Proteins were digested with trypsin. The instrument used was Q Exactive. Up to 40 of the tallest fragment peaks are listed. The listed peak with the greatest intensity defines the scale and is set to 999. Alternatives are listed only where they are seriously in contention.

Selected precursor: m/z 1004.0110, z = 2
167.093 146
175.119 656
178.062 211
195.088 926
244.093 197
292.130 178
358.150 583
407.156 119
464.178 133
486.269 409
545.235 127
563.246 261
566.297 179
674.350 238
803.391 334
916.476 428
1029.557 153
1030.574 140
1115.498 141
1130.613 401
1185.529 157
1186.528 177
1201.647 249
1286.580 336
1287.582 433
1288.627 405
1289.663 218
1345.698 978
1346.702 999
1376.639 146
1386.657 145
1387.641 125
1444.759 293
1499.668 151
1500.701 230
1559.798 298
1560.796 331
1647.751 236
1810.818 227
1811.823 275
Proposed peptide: VGYQDVGSATILESTPVDR
How sure: very strong
Modified residues: none; Molecular formula: C86H139N23O32; Calculated monoisotopic mass: 2005.9956 Da; Matched intensity: 52%; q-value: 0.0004; Neutral mass: 2006.007 Da; Order taken from the database: V1-Q4, G7-S8, S14-T15, P16-D18
Marked peaks: 1346.702 [y13 isotope]; 1345.698 [y13]; 175.119 [y1]; 916.476 [y8]; 486.269 [y4]; 1130.613 [y10]; 803.391 [y7]; 1560.796 [y15 isotope]; 1559.798 [y15]; 1444.759 [y14]; 563.246 [b5]; 1201.647 [y11]; 674.350 [y6]; 1029.557 [y9]; 464.178 [int. GYQD]; 545.235 [b5-H2O]; 407.156 [int. YQD]